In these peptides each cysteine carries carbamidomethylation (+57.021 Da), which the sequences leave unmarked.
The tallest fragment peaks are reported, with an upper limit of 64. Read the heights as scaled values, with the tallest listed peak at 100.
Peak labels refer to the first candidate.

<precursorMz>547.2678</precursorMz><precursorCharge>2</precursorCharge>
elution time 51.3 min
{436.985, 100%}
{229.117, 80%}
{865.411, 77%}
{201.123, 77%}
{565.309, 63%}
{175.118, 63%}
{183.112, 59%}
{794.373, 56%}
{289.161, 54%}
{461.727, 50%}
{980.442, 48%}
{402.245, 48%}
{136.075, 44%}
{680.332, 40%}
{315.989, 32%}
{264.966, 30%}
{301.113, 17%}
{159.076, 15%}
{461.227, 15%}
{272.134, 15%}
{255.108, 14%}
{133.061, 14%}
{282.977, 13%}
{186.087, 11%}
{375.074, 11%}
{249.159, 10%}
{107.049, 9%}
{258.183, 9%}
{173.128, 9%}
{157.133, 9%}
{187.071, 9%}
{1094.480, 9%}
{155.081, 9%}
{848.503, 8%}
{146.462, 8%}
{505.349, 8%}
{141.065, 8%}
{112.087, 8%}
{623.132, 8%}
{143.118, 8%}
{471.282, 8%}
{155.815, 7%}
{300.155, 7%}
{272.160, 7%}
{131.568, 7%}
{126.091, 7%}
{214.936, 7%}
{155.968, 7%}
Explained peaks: 175.118 -> y1 +R; 289.161 -> y2 +N; 402.245 -> y3 +L; 565.309 -> y4 +Y; 680.332 -> y5 +D; 794.373 -> y6 +N; 865.411 -> y7 +A; 980.442 -> y8 +D; 229.117 -> b2 +LD; 300.155 -> b3 +A; 272.134 -> y2-NH3; 201.123 -> a2; 272.160 -> a3; 159.076 -> DA-CO internal; 186.087 -> AN internal; 187.071 -> DA internal; 301.113 -> DAN internal; 112.087 -> immonium R-NH3; 136.075 -> immonium Y
Peptide call: LDANDYLNR
ID confidence: confident
Modified residues: none; Calculated monoisotopic mass: 1092.5200 Da; Precursor mass error: +1.0 ppm; Matched intensity: 60%; Order not fixed by the main ion series: none

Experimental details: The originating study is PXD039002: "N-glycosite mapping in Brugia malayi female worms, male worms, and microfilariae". The analysed material came from Brugia malayi. Sample conditions: material: whole worms; time: adult female; treatment: PNGase F deglycosylation in 18O water; extract: total tryptic peptides (no enrichment). Proteins were subjected to digestion with trypsin. The peptide ions were fragmented by HCD; the mass spectrometer was Q Exactive.